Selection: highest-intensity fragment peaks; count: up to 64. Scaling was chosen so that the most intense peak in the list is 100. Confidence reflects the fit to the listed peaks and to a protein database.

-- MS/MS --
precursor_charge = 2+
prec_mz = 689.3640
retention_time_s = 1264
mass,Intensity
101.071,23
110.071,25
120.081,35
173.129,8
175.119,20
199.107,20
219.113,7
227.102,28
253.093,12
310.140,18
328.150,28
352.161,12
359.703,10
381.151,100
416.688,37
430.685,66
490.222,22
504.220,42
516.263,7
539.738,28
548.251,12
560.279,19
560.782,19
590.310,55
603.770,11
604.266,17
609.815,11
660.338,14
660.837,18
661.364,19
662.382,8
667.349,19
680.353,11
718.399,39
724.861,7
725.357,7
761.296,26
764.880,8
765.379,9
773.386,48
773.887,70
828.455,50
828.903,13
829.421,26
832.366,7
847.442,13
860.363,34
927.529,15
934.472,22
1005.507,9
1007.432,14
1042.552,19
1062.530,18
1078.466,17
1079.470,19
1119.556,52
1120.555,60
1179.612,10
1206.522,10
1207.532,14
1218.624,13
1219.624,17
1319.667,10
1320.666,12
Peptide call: TPHDVPQDILSR (prob. 0.90)
Mods: none
Elemental formula: C59H96N18O20
Cleavages seen: 5 of 11
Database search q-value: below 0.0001
Protein match: Valine--tRNA ligase (valS, B2UMS7)
Residues: 773-784
Taxon: Akkermansia muciniphila
Neutral mass: 1376.713 Da
Fragment annotation:
y10^2: 590.310
y7: 828.455
imm. H: 110.071
imm. Q: 101.071
y1: 175.119
b2: 199.107
y9: 1042.552
y8: 927.529
precursor-H2O^2: 680.353
y10: 1179.612
Further peaks fit a co-eluting peptide: HEQHGGDVFAQPETVGGASEGPFNKR (4+), giving y6 718.399, b7 761.296, y7 847.442, b8 860.363, y8 934.472, y9 1005.507, b9 1007.432, y10 1062.530, b10 1078.466, y11 1119.556, b11 1206.522, y12 1218.624, y13 1319.667

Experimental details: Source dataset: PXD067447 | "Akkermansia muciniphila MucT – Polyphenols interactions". Sample source (organism): Akkermansia muciniphila ATCC BAA-835. Sample details: strain: MucT (ATCC BAA-835); material: cells; medium: basal medium; treatment: vehicle control; time: 12 h. The peptides result from digestion with trypsin. Fragmentation was carried out by HCD, with Orbitrap Exploris 480 as the instrument.